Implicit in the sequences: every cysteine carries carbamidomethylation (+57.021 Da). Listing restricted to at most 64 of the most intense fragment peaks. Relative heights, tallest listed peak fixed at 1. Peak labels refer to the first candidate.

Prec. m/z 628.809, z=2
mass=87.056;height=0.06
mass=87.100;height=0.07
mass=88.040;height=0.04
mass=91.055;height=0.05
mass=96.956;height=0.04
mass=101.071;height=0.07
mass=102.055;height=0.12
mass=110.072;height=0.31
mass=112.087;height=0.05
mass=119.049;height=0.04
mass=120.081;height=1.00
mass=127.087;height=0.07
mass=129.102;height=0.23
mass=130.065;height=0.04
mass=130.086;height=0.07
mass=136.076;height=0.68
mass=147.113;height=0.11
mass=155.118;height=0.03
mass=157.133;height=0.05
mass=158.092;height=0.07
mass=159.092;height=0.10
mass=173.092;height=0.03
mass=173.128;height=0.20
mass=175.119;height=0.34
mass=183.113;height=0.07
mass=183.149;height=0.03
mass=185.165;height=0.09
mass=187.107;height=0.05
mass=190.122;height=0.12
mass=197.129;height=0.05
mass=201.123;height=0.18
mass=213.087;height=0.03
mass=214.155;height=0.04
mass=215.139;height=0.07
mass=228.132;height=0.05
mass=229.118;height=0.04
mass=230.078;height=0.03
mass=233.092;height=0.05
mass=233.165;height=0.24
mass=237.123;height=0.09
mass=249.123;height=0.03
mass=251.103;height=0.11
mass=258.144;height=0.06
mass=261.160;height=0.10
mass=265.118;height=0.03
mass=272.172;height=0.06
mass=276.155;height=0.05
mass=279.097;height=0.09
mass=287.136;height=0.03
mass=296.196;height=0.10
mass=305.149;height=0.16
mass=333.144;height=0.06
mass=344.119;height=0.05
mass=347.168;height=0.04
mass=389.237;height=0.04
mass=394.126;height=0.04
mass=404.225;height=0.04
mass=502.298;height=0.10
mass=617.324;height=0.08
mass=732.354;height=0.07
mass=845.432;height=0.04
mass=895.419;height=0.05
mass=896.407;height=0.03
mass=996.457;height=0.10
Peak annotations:
ion	m/z
y1	175.119
y4	502.298
y5	617.324
y6	732.354
y7	895.419
y8	996.457
b2	261.160
y1-17	158.092
y2-17	287.136
a2	233.165
internal-VE-28	201.123
internal-VE	229.118
internal-TY-28	237.123
internal-FT	249.123
internal-YD-28	251.103
internal-TY	265.118
internal-YD	279.097
internal-YDD	394.126
Imm-D	88.040
Imm-E	102.055
Imm-R-17	112.087
Imm-F	120.081
Imm-Y	136.076
Sequences that fit:
1. LFTYDDVVER	secure, 99%
Calculated mass: 1255.6085 Da | Explained intensity: 55% | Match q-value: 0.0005 | Neutral mass: 1255.603 Da | Stretches of unproven order: L1-F2, V7-E9

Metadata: Digestion: trypsin. Fragmentation technique: HCD.